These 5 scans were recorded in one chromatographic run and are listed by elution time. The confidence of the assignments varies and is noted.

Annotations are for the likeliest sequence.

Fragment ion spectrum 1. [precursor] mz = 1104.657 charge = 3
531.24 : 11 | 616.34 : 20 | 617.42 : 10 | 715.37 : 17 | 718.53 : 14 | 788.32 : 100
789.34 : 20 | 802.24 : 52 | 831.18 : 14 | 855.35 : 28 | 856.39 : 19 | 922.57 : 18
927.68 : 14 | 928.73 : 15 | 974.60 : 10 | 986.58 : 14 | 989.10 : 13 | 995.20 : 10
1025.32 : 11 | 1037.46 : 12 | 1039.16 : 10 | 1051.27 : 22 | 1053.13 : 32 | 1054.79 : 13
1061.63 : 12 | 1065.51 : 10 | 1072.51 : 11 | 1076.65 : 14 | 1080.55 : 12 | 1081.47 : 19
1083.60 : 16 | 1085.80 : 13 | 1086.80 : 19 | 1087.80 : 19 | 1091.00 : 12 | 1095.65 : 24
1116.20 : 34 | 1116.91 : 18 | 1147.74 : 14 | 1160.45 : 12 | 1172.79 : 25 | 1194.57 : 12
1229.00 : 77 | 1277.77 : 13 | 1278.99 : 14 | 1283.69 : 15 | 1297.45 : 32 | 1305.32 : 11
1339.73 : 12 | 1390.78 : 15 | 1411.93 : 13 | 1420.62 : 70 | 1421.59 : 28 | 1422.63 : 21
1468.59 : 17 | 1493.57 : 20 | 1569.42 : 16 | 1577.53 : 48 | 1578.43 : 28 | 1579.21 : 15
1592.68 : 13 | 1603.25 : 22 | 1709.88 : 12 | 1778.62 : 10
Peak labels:
- 1229.00: b15++
- 802.24: b8++
- 1297.45: b16++
- 855.35: y5
- 1051.27: b12++
- 856.39: y5 isotope
- 1081.47: y7
- 922.57: b10++
- 1468.59: b19++
- 1390.78: y17++
- 927.68: y17+++
- 1147.74: y15++
- 718.53: y4
- 986.58: b11++
- 1411.93: b18++
- 1339.73: y9
- 531.24: b3
Top candidate: [TMT6plex]-VSDK[TMT6plex]EK[TMT6plex]IDQLQEELLHTQLK[TMT6plex] at M+1 99%
Formula: C136[13C]16H256N32[15N]4O44; Backbone bonds with an ion: 11 of 19

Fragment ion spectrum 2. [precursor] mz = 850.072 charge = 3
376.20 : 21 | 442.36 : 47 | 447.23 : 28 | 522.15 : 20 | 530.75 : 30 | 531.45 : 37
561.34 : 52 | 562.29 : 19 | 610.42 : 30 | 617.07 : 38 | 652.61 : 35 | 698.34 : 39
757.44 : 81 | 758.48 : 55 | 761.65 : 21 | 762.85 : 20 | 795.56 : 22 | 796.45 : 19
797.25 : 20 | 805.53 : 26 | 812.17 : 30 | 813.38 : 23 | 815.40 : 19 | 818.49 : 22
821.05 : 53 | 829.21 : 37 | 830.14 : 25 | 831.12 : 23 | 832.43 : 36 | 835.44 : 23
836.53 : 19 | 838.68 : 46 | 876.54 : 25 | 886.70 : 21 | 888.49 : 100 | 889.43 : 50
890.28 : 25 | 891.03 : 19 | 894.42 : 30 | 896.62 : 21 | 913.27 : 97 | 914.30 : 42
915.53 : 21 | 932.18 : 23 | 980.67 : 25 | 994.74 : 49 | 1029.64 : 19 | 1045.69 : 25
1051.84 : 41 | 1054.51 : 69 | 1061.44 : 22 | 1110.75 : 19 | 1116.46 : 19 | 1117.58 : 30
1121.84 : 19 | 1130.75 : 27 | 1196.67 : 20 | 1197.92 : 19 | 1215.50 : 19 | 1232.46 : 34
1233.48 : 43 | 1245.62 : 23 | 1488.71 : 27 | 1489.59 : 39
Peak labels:
- 888.49: b6
- 913.27: y9
- 757.44: b5
- 561.34: y6
- 889.43: b6 isotope
- 994.74: b15++
- 442.36: b2
- 914.30: y9 isotope
- 1051.84: b16++
- 698.34: y7
- 617.07: y12++
- 652.61: y13++
- 1232.46: y12
- 610.42: b4
- 530.75: y10++
- 447.23: y5
- 1130.75: b18++
- 1488.71: b11
- 1245.62: b8
- 818.49: b12++
- 896.62: y16++
- 562.29: y6 isotope
- 1215.50: y12-NH3
- 1110.75: y20++
- 1116.46: b7
Top candidate: [TMT6plex]-VIPAFMC[Nethylmaleimide]Q[Deamidated]AGDFTNHNGTGGR 55%; or [TMT6plex]-VIPAFMC[Nethylmaleimide]QAGDFTN[Deamidated]HNGTGGR 35%; or [TMT6plex]-VIPAFMC[Nethylmaleimide]QAGDFTNHN[Deamidated]GTGGR 5%

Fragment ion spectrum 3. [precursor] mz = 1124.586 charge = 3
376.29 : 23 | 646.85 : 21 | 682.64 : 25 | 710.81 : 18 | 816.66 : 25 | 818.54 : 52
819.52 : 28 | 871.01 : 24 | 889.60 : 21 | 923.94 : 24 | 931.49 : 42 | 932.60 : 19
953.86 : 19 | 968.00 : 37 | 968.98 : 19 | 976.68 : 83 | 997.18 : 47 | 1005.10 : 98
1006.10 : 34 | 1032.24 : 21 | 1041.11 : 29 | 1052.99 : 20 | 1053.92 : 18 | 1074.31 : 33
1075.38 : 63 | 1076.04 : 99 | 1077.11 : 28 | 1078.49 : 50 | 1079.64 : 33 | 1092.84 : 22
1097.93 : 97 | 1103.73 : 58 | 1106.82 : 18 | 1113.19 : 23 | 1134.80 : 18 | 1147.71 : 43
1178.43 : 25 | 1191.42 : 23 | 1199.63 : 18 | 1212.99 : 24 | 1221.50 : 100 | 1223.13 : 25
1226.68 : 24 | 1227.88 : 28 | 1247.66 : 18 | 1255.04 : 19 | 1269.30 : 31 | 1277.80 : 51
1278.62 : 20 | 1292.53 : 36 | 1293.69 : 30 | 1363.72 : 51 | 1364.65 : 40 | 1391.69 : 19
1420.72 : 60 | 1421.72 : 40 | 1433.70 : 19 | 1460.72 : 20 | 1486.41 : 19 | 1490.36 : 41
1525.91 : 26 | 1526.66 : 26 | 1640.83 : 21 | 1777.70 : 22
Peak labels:
- 1221.50: b22++
- 1005.10: y15++
- 1097.93: y17++
- 976.68: y14++ or b8
- 1420.72: b13
- 818.54: y4
- 1363.72: b12
- 1277.80: b23++
- 1078.49: y6
- 1147.71: b21++
- 931.49: y5
- 1364.65: b12 isotope
- 1421.72: b13 isotope
- 1292.53: b11
- 1079.64: y6 isotope
- 1074.31: b20++
- 1293.69: b11 isotope
- 819.52: y4 isotope
- 1525.91: y10
- 1178.43: b10
- 682.64: b12++
- 816.66: b15++
- 871.01: y12++
- 923.94: b17++
- 376.29: y1
- 889.60: b7
- 646.85: b11++
- 1391.69: b24++
- 932.60: y5 isotope
- 710.81: b13++
Top candidate: [TMT6plex]-HVGPGVLSMANAGPNTNGS[Formyl]QFFIC[Nethylmaleimide]TIK[TMT6plex] 80%; or another sequence or form 20%

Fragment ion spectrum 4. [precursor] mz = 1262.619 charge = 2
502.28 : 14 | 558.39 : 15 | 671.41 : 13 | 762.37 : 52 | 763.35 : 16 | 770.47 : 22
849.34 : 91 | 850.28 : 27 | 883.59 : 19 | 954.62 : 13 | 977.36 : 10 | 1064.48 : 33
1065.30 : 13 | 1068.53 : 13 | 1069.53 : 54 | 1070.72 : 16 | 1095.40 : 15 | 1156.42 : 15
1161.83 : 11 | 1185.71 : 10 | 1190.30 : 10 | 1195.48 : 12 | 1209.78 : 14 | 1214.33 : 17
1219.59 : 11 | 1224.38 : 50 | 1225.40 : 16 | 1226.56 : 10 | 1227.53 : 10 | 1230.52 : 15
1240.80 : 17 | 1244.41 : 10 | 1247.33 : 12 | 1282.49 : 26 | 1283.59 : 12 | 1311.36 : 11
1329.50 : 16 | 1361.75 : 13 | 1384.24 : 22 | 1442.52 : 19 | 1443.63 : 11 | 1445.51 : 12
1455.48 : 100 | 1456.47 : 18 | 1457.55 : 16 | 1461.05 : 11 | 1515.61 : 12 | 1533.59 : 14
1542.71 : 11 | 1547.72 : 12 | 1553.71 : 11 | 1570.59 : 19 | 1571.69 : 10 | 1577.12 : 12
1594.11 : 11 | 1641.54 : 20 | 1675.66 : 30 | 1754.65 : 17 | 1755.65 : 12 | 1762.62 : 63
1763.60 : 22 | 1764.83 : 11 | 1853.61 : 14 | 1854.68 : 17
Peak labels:
- 1455.48: y11
- 1069.53: b9
- 770.47: b6
- 1641.54: y13
- 883.59: b7
- 1570.59: y12
- 1456.47: y11 isotope
- 1754.65: y14
- 1854.68: y15 isotope
- 1070.72: b9 isotope
- 558.39: b4
- 1156.42: y9
- 1853.61: y15
- 671.41: b5
- 954.62: b8
- 1755.65: y14 isotope
- 1571.69: y12 isotope
Top candidate: [TMT6plex]-DVGGIVLAN[Deamidated]AC[Nethylmaleimide]GPC[Nethylmaleimide]IGQWDR 90%
Formula: C107[13C]4H171N28[15N]O34S2; Backbone bonds with an ion: 7 of 19

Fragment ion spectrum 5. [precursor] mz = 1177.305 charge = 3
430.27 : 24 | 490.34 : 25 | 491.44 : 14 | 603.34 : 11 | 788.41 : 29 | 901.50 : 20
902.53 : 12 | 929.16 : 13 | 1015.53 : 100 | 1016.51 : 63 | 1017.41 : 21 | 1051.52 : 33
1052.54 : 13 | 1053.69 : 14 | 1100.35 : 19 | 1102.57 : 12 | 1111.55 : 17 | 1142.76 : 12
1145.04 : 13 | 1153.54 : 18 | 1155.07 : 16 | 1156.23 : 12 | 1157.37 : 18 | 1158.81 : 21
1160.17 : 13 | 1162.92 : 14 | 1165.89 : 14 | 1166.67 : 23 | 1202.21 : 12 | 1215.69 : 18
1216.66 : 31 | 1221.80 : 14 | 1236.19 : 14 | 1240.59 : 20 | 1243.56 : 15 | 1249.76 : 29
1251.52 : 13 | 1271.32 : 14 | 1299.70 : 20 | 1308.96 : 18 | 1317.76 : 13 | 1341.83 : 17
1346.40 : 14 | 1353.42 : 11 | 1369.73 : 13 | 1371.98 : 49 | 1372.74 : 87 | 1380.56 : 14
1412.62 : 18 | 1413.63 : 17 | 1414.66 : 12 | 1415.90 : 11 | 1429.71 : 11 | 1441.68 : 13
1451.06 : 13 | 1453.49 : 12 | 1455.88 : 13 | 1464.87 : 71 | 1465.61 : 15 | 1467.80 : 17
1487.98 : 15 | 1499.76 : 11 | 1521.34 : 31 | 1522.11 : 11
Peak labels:
- 1015.53: y7
- 1016.51: y7 isotope
- 1371.98: b25++
- 1051.52: b9
- 788.41: y5
- 490.34: y2
- 430.27: b2
- 1299.70: b11
- 1240.59: y21++
- 901.50: y6
- 1215.69: y9
- 1052.54: b9 isotope
- 929.16: b17++
- 902.53: y6 isotope
- 1499.76: b13
- 603.34: y3
Top candidate: [TMT6plex]-TVPPAVTGVTFLSGGQS[Formyl]EEEASINLNAINK[TMT6plex] 25%; or [TMT6plex]-TVPPAVTGVTFLS[Formyl]GGQSEEEASINLNAINK[TMT6plex] 5%; or another sequence or form 70%

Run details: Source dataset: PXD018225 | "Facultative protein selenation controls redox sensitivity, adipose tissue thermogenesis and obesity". Origin (species): Mus musculus. enzyme=trypsin. MS/MS on LTQ Orbitrap Velos, fragmentation by CID. The fragment scans are low resolution (about ±0.5 m/z).